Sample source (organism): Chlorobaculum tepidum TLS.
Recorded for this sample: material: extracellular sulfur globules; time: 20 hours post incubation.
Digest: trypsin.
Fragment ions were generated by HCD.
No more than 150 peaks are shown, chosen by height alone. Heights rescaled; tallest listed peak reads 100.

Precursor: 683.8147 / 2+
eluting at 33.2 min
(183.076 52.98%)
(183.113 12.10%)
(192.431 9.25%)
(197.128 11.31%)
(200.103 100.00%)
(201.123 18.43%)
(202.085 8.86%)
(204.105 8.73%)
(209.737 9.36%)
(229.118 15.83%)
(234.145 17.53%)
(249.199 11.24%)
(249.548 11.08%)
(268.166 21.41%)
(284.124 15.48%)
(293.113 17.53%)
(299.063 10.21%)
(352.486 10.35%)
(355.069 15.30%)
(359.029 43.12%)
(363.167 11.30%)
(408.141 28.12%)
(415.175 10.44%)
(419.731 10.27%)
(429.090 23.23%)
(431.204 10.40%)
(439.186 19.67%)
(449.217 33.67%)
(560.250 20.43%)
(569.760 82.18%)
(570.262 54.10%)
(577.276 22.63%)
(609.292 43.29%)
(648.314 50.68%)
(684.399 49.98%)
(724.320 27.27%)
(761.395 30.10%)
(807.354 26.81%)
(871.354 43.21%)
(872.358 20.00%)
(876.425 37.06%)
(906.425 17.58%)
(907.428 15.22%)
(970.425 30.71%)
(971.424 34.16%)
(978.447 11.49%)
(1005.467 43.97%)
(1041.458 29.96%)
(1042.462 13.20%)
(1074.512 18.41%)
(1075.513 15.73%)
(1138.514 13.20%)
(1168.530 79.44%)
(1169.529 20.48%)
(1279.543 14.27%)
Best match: LDPAVM[+15.9949]DGLM[+31.9898]EK, 0.90
Error: -0.6 ppm
Intensity explained: 40%
Bond coverage: 7 of 11
Protein match: Hydrolase, haloacid dehalogenase-like family (CT1315, Q8KCU5)
Protein positions: 786-797
Organism: Chlorobaculum tepidum
Precursor neutral mass: 1365.615 Da
Peak labels:
m/z 201.123: a2
m/z 229.118: b2
m/z 268.166: internal-PAV
m/z 284.124: internal-DPA
m/z 439.186: y3
m/z 569.760: y10^2+
m/z 570.262: y10^2+ isotope
m/z 609.292: y5
m/z 724.320: y6
m/z 807.354: y7-CH4SO
m/z 871.354: y7
m/z 872.358: y7 isotope
m/z 906.425: y8-CH4SO
m/z 907.428: y8-CH4SO isotope
m/z 970.425: y8
m/z 971.424: y8 isotope
m/z 1041.458: y9
m/z 1042.462: y9 isotope
m/z 1074.512: y10-CH4SO
m/z 1075.513: y10-CH4SO isotope
m/z 1138.514: y10